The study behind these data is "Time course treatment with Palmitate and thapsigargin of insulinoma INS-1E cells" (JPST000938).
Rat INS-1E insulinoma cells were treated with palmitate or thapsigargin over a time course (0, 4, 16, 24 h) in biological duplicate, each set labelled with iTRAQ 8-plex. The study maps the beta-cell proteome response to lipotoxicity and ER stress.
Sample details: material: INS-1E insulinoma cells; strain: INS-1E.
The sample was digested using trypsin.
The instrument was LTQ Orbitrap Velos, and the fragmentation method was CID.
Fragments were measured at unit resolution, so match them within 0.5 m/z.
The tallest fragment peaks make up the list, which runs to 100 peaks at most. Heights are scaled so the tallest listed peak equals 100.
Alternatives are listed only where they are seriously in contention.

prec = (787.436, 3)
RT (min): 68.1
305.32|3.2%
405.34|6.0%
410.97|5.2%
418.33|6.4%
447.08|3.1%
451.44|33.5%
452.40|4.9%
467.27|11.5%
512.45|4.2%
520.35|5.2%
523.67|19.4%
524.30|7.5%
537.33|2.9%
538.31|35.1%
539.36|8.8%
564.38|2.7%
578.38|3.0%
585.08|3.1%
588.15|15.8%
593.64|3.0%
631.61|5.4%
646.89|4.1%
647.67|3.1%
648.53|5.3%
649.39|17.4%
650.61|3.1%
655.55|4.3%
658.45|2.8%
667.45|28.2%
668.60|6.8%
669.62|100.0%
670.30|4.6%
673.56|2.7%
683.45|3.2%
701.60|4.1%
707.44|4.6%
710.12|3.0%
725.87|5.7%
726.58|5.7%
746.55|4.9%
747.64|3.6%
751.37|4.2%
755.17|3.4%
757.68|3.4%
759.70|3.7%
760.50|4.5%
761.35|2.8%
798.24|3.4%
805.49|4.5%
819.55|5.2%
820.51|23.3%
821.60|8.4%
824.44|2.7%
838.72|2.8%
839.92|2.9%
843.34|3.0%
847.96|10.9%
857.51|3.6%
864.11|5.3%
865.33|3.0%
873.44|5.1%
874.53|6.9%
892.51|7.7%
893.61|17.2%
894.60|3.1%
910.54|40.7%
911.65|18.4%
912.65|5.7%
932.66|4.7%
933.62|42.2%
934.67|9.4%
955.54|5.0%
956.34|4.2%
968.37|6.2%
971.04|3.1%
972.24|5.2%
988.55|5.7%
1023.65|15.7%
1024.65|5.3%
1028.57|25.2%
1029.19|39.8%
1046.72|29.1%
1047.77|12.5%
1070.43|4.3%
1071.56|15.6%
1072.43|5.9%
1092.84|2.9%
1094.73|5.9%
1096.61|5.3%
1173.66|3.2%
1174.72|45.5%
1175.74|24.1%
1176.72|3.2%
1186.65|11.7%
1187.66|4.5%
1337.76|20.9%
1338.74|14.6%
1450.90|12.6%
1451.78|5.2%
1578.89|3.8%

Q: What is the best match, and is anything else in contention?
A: (+304.21)-IC(+57.02)EILLQYLQDESK(+304.21)
Posterior probability: 0.99

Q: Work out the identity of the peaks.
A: 418.33 (b1); 451.44 (y1); 452.40 (y1 13C); 467.27 (b5++); 520.35 (y2-H2O); 538.31 (y2); 539.36 (y2 13C); 578.38 (b2); 588.15 (b7++); 667.45 (y3); 668.60 (y3 13C); 669.62 (b8++); 707.44 (b3); 820.51 (b4); 821.60 (b4 13C); 847.96 (b11++); 910.54 (y5); 911.65 (y5 13C); 933.62 (b5); 934.67 (b5 13C); 955.54 (b13++); 972.24 (y13++); 1023.65 (y6); 1024.65 (y6 13C); 1028.57 (b6-H2O); 1046.72 (b6); 1047.77 (b6 13C); 1174.72 (b7); 1175.74 (b7 13C); 1186.65 (y7); 1187.66 (y7 13C); 1337.76 (b8); 1338.74 (b8 13C); 1450.90 (b9); 1451.78 (b9 13C); 1578.89 (b10)

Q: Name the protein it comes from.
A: Sentrin-specific protease 2 (Senp2, Q9EQE1, Rattus norvegicus), residues 503 to 516.